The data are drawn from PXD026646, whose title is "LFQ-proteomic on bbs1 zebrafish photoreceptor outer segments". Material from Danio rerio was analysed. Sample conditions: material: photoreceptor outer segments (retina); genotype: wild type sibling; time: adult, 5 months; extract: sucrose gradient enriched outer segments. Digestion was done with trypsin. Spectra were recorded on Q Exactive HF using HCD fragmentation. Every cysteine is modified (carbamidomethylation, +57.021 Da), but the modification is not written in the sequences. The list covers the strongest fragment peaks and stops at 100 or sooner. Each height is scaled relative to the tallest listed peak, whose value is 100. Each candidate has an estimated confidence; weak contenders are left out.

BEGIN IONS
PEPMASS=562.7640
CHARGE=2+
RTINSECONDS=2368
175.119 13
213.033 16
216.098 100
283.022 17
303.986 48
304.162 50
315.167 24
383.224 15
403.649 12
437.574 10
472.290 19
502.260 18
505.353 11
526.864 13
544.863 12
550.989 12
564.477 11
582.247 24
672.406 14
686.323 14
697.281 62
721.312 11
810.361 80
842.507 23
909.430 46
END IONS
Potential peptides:
  TNVLDYDER (prob. 0.99)
Mods: none
Chemical formula: C47H73N13O19
Mass error: -1.0 ppm
Explained intensity: 59%
Bond coverage: 6 of 8
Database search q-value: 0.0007
Protein match: Rp1-like 1b (rp1l1b, E7F542)
Position in protein: 715-723
Protein's organism: Danio rerio
Interpreted peaks:
y1: 175.119
y2: 304.162
y4: 582.247
y5: 697.281
y6: 810.361
y7: 909.430
b2: 216.098
b3: 315.167